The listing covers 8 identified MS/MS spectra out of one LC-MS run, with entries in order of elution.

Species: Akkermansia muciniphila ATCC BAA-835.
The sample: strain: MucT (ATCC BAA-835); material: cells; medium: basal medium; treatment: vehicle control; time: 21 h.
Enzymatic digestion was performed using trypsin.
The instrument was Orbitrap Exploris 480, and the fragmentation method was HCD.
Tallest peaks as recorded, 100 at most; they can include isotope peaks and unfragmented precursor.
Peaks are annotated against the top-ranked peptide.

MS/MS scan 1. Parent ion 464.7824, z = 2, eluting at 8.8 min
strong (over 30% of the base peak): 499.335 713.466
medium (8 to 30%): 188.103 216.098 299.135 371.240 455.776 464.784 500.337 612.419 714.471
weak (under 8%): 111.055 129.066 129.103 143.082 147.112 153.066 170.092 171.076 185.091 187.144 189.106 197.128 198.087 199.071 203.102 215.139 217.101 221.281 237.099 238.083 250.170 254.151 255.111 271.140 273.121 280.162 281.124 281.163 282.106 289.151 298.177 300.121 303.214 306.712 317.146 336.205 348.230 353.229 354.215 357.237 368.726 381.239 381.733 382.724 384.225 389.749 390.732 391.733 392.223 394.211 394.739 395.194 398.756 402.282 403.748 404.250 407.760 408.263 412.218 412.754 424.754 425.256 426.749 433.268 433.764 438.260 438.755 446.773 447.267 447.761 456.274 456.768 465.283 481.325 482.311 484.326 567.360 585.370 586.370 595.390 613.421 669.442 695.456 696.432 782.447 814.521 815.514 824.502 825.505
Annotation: 147.112: y1 +K, 303.214: y2 +R, 402.282: y3 +V, 499.335: y4 +P, 250.170: y4++, 612.419: y5 +I, 306.712: y5++, 713.466: y6 +T, 357.237: y6++, 814.521: y7 +T, 407.760: y7++, 216.098: b2 +NT, 317.146: b3 +T, 782.447: b7, 129.103: y1-H2O, 481.325: y4-H2O, 482.311: y4-NH3, 595.390: y5-NH3, 695.456: y6-H2O, 348.230: y6-H2O++, 398.756: y7-H2O++, 198.087: b2-H2O, 199.071: b2-NH3, 299.135: b3-H2O, 300.121: b3-NH3, 412.218: b4-H2O, 382.724: b7-H2O++, 188.103: a2, 289.151: a3, 455.776: precursor-H2O++, 464.784: precursor++, 185.091: internal TT-H2O, 187.144: internal TI-CO, 197.128: internal PV, 203.102: internal TT, 215.139: internal TI, 353.229: internal PVR, 189.106: a2 isotope, 217.101: b2 isotope, 408.263: y7++ isotope, 456.274: precursor-H2O++ isotope, 465.283: precursor++ isotope, 500.337: y4 isotope, 613.421: y5 isotope, 714.471: y6 isotope
Peptide: NTTIPVRK
Posterior probability: 0.99
PTMs: none | Calculated mass: 927.5502 Da | Error: +0.1 ppm | Protein: Chaperone protein DnaK (dnaK, B2UKV6) | Precursor neutral mass: 927.550 Da

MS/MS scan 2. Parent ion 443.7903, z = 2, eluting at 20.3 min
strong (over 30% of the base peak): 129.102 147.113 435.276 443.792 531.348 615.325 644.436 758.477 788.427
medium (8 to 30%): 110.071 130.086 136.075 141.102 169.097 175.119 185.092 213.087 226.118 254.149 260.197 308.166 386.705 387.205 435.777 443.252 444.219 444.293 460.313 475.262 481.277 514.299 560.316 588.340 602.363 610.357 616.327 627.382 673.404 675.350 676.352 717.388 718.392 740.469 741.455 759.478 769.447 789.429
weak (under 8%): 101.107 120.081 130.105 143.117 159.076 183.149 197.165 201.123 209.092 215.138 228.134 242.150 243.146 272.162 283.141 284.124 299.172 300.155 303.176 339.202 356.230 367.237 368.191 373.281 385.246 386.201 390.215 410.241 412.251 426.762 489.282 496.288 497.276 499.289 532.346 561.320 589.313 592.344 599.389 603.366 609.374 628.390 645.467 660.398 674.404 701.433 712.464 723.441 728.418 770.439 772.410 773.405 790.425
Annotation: 147.113: y1 +K, 260.197: y2 +L, 373.281: y3 +L, 460.313: y4 +S, 531.348: y5 +A, 644.436: y6 +L, 758.477: y7 +N, 243.146: b2 +KN, 356.230: b3 +L, 514.299: b5 +AS, 627.382: b6 +L, 740.469: b7 +L, 129.102: y1-H2O, 130.086: y1-NH3, 741.455: y7-NH3, 226.118: b2-NH3, 339.202: b3-NH3, 410.241: b4-NH3, 496.288: b5-H2O, 497.276: b5-NH3, 609.374: b6-H2O, 610.357: b6-NH3, 723.441: b7-NH3, 101.107: a1, 599.389: a6, 435.276: precursor-NH3++, 443.792: precursor++, 159.076: internal AS, 201.123: internal SL, 228.134: internal NL, 254.149: internal LAS-H2O, 272.162: internal LAS, 299.172: internal NLA, 385.246: internal LASL, 386.201: internal NLAS, 130.105: y1-H2O isotope, 435.777: precursor-NH3++ isotope, 444.293: precursor++ isotope, 532.346: y5 isotope, 628.390: b6 isotope, 759.478: y7 isotope
Peptide: KNLASLLK
Posterior probability: 0.99
PTMs: none | Calculated mass: 885.5648 Da | Error: +1.5 ppm | Protein: Uncharacterized protein (Amuc_0364, B2UMZ7) | Precursor neutral mass: 885.566 Da

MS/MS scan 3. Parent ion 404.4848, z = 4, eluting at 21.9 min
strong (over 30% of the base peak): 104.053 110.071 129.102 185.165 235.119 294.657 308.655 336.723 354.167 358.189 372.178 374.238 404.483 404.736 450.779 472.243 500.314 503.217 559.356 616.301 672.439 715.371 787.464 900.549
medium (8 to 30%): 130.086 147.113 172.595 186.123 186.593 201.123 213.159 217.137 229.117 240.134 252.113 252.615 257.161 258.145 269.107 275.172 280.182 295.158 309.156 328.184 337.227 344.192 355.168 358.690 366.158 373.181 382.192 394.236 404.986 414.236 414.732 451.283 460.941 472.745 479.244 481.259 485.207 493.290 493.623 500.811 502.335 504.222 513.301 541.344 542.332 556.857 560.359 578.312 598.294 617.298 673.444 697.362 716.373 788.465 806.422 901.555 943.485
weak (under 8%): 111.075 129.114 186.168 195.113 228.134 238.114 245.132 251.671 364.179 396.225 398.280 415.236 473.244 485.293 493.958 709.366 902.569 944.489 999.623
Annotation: 147.113: y1 +K, 275.172: y2 +Q, 374.238: y3 +V, 502.335: y4 +K, 251.671: y4++, 559.356: y5 +G, 280.182: y5++, 672.439: y6 +L, 336.723: y6++, 787.464: y7 +D, 394.236: y7++, 900.549: y8 +L, 450.779: y8++, 999.623: y9 +V, 500.314: y9++, 556.857: y10++ +I, 460.941: y12+++ +HM, 493.290: y13+++ +P, 235.119: b2 +HP, 372.178: b3 +H, 186.593: b3++, 503.217: b4 +M, 252.113: b4++, 616.301: b5 +I, 308.655: b5++, 715.371: b6 +V, 358.189: b6++, 414.732: b7++ +L, 943.485: b8 +D, 472.243: b8++, 129.102: y1-H2O, 130.086: y1-NH3, 257.161: y2-H2O, 258.145: y2-NH3, 542.332: y5-NH3, 354.167: b3-H2O, 485.207: b4-H2O, 598.294: b5-H2O, 697.362: b6-H2O, 404.483: precursor++++, 185.165: internal IV-CO, 186.123: internal GK, 201.123: internal LD-CO, 213.159: internal IV, 217.137: internal MI-CO, 228.134: internal VQ, 229.117: internal LD, 245.132: internal MI, 269.107: internal HM, 328.184: internal VLD, 366.158: internal PHM, 382.192: internal HMI, 414.236: internal DLGK, 479.244: internal PHMI, 481.259: internal HMIV, 578.312: internal PHMIV, 104.053: imm(M), 110.071: imm(H), 111.075: imm(H) isotope, 186.168: internal IV-CO isotope, 252.615: b4++ isotope, 309.156: b5++ isotope, 337.227: y6++ isotope, 355.168: b3-H2O isotope, 358.690: b6++ isotope, 373.181: b3 isotope, 404.736: precursor++++ isotope, 404.986: precursor++++ 2nd isotope, 415.236: b7++ isotope, 451.283: y8++ isotope, 472.745: b8++ isotope, 473.244: b8++ 2nd isotope, 493.623: y13+++ isotope, 493.958: y13+++ 2nd isotope, 500.811: y9++ isotope, 504.222: b4 isotope, 560.359: y5 isotope, 673.444: y6 isotope, 716.373: b6 isotope, 788.465: y7 isotope, 901.555: y8 isotope, 944.489: b8 isotope
Peptide: HPHMIVLDLGKVQK
Posterior probability: 0.99
PTMs: none | Calculated mass: 1613.9076 Da | Error: +1.6 ppm | Protein: Beta-galactosidase (Amuc_1686, B2UM60) | Precursor neutral mass: 1613.910 Da

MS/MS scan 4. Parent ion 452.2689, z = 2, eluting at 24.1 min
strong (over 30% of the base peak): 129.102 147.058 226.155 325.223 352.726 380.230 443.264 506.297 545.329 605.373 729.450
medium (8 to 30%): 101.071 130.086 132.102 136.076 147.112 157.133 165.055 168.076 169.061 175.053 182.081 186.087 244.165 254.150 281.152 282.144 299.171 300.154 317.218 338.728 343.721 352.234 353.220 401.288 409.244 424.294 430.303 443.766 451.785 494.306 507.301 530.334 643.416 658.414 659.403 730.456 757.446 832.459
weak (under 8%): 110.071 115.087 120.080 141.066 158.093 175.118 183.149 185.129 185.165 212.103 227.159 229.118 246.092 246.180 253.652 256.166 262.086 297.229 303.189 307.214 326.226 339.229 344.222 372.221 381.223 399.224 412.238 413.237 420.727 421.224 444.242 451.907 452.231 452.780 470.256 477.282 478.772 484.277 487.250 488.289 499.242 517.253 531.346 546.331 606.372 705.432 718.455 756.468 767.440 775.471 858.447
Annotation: 182.081: y1 +Y, 281.152: y2 +V, 409.244: y3 +K, 506.297: y4 +P, 253.652: y4++, 303.189: y5++ +V, 718.455: y6 +L, 775.471: y7 +G, 186.087: b2 +QG, 299.171: b3 +L, 488.289: y4-H2O, 168.076: b2-H2O, 169.061: b2-NH3, 282.144: b3-NH3, 380.230: b4-H2O, 477.282: b5-H2O, 705.432: b7-NH3, 352.726: b7-H2O++, 353.220: b7-NH3++, 101.071: a1, 158.093: a2, 443.264: precursor-H2O++, 325.223: internal VPK, 424.294: internal VPKV, 136.076: imm(Y), 326.226: internal VPK isotope, 443.766: precursor-H2O++ isotope, 507.301: y4 isotope
Peptide: QGLVPKVY
Posterior probability: 0.99
PTMs: none | Calculated mass: 902.5226 Da | Error: +0.8 ppm | Protein: PDZ/DHR/GLGF domain protein (Amuc_0175, B2ULX5) | Precursor neutral mass: 902.523 Da
Probable second peptide in the scan: ACAIDLAVK, 2+, precursor 452.25. Ions: 147.112: y1, 175.053: b2, 246.092: b3, 246.180: y2, 317.218: y3, 430.303: y4, 545.329: y5, 658.414: y6, 729.450: y7, 832.459: y8

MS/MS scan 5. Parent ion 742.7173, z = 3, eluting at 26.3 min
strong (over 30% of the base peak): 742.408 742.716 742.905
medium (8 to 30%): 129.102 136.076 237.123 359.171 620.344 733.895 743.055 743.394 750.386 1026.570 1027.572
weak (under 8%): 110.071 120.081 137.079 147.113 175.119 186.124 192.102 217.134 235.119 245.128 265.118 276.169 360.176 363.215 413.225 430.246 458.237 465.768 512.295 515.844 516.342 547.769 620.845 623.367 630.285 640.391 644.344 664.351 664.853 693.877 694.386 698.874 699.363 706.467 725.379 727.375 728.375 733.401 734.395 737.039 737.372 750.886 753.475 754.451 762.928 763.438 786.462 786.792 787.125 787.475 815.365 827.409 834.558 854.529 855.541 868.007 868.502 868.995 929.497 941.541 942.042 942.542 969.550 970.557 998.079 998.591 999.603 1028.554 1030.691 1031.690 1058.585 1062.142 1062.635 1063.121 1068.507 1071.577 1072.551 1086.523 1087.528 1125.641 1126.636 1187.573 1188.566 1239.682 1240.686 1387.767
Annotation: 175.119: y1 +R, 465.768: y7++, 644.344: y10++ +ELD, 750.386: y12++ +PD, 727.375: b7, 1068.507: b10 +PDE, 827.409: y14-H2O++, 737.039: precursor-NH3+++, 742.716: precursor+++, 728.375: b7 isotope, 737.372: precursor-NH3+++ isotope, 743.055: precursor+++ isotope, 743.394: precursor+++ 2nd isotope, 750.886: y12++ isotope
Peptide: RGEVIGDPDELDMQRVQIR
Posterior probability: 0.90
PTMs: none | Calculated mass: 2225.1223 Da | Error: +3.5 ppm | Protein: Type III restriction protein res subunit (Amuc_1522, B2ULF6) | Precursor neutral mass: 2225.130 Da

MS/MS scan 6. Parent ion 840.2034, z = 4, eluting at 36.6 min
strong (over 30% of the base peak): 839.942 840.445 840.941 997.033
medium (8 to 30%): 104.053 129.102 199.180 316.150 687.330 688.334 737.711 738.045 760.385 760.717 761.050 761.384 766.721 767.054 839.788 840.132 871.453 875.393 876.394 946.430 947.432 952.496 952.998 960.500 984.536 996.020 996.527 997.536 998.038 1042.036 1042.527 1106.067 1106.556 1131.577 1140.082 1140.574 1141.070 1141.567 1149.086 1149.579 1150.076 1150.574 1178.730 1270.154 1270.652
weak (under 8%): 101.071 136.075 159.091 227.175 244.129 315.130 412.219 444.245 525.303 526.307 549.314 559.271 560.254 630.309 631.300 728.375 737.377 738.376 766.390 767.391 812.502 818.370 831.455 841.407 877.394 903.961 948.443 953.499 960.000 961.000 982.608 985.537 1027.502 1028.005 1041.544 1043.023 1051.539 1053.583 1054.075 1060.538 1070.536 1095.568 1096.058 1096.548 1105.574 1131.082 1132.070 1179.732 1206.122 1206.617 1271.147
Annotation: 903.961: y16++, 952.496: y17++ +P, 996.020: y18++ +S, 1095.568: y20++ +AQ, 1131.082: y21++ +A, 244.129: b2 +KD, 444.245: b4 +VT, 630.309: b6 +AD, 871.453: b9 +VAA, 984.536: b10 +L, 549.314: b11++ +L, 1051.539: y19-NH3++, 101.071: imm(Q), 952.998: y17++ isotope, 953.499: y17++ 2nd isotope, 985.537: b10 isotope, 996.527: y18++ isotope, 997.033: y18++ 2nd isotope, 997.536: y18++ 3rd isotope, 1131.577: y21++ isotope, 1132.070: y21++ 2nd isotope
Peptide: KDVTADVAALLAAQSPSVQKEFEQGKDVGSIR
Posterior probability: 0.90
PTMs: none | Calculated mass: 3356.7576 Da | Error: +8.0 ppm | Protein: General substrate transporter (Amuc_0419, B2UNE5) | Precursor neutral mass: 3356.784 Da
Probable second peptide in the scan: LLEEAQKDVWHRWNLYQSIAGMGADKPAE, 4+, precursor 839.67. Ions: 227.175: b2, 316.150: y3, 559.271: y5, 687.330: y7, 818.370: y8, 875.393: y9, 946.430: y10

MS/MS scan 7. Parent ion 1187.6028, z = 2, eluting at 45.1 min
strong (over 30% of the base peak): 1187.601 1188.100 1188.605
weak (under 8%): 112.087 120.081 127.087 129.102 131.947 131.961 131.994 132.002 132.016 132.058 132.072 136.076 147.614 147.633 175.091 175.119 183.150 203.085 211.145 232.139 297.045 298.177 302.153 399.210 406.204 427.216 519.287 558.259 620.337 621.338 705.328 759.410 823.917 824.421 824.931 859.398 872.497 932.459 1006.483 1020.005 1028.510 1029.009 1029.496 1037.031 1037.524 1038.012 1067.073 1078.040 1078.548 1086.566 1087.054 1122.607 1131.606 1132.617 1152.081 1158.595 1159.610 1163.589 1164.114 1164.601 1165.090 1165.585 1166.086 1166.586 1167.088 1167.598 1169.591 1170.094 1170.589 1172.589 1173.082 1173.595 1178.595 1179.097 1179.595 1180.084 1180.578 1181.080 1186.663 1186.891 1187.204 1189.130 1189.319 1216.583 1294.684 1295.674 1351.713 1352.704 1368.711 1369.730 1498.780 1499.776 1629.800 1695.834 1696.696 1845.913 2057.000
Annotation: 175.119: y1 +R, 232.139: y2 +G, 406.204: y4 +SS, 519.287: y5 +L, 620.337: y6 +T, 1368.711: y13, 823.917: y15++ +MF, 1037.031: y19++, 1086.566: y20++ +V, 1152.081: y21++ +M, 203.085: b2 +AM, 302.153: b3 +V, 399.210: b4 +P, 859.398: b8, 1006.483: b9 +F, 1028.510: b19++, 759.410: y7-NH3, 872.497: y8-NH3, 1131.606: y11-NH3, 1294.684: y12-NH3, 1351.713: y13-NH3, 1498.780: y14-NH3, 1629.800: y15-NH3, 1845.913: y17-NH3, 1078.040: y20-NH3++, 1020.005: b19-NH3++, 175.091: a2, 1178.595: precursor-H2O++, 1187.601: precursor++, 298.177: internal PLS, 427.216: internal PLSE, 558.259: internal PLSEM, 705.328: internal PLSEMF, 112.087: imm(R-NH3), 120.081: imm(F), 136.076: imm(Y), 621.338: y6 isotope, 824.421: y15++ isotope, 1029.009: b19++ isotope, 1037.524: y19++ isotope, 1078.548: y20-NH3++ isotope, 1132.617: y11-NH3 isotope, 1179.097: precursor-H2O++ isotope, 1179.595: precursor-H2O++ 2nd isotope, 1188.100: precursor++ isotope, 1188.605: precursor++ 2nd isotope, 1499.776: y14-NH3 isotope
Peptide: AMVPLSEMFGYSTAIRTLSSGR
Posterior probability: 0.99
PTMs: none | Calculated mass: 2373.1821 Da | Error: +3.8 ppm | Protein: Elongation factor G (fusA, B2UMU2) | Precursor neutral mass: 2373.191 Da

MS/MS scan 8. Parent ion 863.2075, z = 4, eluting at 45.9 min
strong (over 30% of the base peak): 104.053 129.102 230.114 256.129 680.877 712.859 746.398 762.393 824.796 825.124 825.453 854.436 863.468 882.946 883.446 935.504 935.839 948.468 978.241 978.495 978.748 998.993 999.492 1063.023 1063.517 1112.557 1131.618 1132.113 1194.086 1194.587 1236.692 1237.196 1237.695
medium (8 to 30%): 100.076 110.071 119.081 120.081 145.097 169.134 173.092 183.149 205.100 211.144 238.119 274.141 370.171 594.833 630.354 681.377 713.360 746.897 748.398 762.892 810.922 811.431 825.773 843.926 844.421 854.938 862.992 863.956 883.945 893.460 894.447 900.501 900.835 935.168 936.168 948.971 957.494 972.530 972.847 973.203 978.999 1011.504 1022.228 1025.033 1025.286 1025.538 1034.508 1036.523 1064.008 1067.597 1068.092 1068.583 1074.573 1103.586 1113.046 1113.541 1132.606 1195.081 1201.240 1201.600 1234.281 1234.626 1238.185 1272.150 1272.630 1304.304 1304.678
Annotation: 1067.597: y20++, 1131.618: y22++ +GA, 1236.692: y24++ +PI, 824.796: y24+++, 900.501: y27+++ +GGL, 972.530: y29+++ +SE, 230.114: b2 +TQ, 370.171: b4-H2O, 1034.508: b22-H2O++, 120.081: imm(F), 825.124: y24+++ isotope, 825.453: y24+++ 2nd isotope, 900.835: y27+++ isotope, 1068.092: y20++ isotope, 1132.113: y22++ isotope, 1132.606: y22++ 2nd isotope, 1237.196: y24++ isotope, 1237.695: y24++ 2nd isotope
Peptide: TQSAFSEGGLPIGAGLEDLGKGLRSQIGTLYGTR
Posterior probability: 0.90
PTMs: none | Calculated mass: 3448.7950 Da | Error: +1.7 ppm | Protein: NIF system FeS cluster assembly NifU N-terminal domain-containing protein (Amuc_1902, B2UNK0) | Precursor neutral mass: 3448.801 Da